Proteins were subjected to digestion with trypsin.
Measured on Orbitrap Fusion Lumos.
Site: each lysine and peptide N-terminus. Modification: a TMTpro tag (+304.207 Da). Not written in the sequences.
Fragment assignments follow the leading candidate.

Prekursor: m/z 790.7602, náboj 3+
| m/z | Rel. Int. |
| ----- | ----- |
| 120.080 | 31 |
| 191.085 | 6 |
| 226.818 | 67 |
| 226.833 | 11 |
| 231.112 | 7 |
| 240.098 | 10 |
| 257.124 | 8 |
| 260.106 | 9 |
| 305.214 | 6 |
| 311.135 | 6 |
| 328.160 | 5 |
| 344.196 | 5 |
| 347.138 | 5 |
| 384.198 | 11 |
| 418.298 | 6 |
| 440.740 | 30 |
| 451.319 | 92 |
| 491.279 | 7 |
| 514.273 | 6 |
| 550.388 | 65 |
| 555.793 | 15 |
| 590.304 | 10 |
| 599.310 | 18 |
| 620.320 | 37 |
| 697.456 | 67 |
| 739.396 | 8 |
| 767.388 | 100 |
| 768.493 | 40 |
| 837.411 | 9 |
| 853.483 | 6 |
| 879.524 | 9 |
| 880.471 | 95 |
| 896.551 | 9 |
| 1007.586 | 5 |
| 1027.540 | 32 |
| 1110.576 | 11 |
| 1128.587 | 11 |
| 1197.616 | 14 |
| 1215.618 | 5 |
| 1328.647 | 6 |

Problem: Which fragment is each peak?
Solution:
451.319	y1
550.388	y2
697.456	y3
768.493	y4
896.551	y5
491.279	b2
620.320	b3
767.388	b4
880.471	b5
1027.540	b6
1128.587	b7
1215.618	b8
879.524	y5-NH3
1007.586	y6-NH3
1110.576	b7-H2O
1197.616	b8-H2O
1328.647	b9-H2O
739.396	a4
257.124	internal-QQ
260.106	internal-MQ
328.160	internal-QQA
347.138	internal-SMQ
120.080	immonium F
305.214	cleaved tag

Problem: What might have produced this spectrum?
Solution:
#1 DAEFLFTSMQQAFVK (prob. 0.99)